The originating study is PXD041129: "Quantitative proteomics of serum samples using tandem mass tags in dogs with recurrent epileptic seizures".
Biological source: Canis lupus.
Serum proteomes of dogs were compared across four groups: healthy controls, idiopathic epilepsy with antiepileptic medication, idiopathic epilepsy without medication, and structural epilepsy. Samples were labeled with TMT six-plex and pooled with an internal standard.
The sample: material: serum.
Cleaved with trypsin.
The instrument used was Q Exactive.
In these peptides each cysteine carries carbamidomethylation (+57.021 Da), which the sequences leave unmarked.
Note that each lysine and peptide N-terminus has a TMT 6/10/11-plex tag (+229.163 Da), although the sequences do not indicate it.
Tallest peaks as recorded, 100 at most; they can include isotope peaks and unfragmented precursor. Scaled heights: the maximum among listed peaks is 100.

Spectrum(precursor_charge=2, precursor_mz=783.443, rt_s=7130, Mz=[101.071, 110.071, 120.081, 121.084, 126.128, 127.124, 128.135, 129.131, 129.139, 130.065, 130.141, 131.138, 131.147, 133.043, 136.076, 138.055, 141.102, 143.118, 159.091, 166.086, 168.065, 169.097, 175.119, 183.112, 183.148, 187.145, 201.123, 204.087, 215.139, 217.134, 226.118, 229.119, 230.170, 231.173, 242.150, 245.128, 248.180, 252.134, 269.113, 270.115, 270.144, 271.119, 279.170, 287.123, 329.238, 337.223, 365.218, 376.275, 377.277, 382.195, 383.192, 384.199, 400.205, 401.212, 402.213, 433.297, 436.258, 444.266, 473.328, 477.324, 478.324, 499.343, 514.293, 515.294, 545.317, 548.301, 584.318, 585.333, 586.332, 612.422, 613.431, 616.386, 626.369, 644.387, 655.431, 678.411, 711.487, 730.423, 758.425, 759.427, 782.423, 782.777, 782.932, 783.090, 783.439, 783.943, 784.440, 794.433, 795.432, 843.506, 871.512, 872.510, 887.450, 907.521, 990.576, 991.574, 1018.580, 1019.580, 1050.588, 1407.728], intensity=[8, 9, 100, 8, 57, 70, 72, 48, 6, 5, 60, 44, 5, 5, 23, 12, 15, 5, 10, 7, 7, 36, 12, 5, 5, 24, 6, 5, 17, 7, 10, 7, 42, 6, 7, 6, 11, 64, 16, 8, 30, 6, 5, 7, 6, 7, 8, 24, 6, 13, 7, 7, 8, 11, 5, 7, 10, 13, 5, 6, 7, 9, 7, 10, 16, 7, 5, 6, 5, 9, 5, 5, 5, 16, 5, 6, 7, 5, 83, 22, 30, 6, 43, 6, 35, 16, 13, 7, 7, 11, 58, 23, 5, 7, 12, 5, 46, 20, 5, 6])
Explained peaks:
y1	166.086
y2	279.170
b1	329.238
b2	444.266
b3	545.317
b4	644.387
b5	758.425
b6	871.512
b7	1018.580
b4-H2O	626.369
a4	616.386
prec++	783.439
internal PAT-H2O	252.134
internal PAT	270.144
imm F	120.081
cleaved tag	230.170
tag reporter	126.128
tag reporter	127.124
tag reporter	128.135
tag reporter	129.131
tag reporter	129.139
tag reporter	130.141
tag reporter	131.138
tag reporter	131.147
imm F iso1	121.084
cleaved tag iso1	231.173
b5 iso1	759.427
prec++ iso1	783.943
prec++ iso2	784.440
b6 iso1	872.510
b7 iso1	1019.580
Candidates, best first:
  VDTVNLFPATLF	confident, 99%
PTMs: only the fixed ones
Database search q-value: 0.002
Termini: one end was not made by the enzyme
Order taken from the database: P8-T10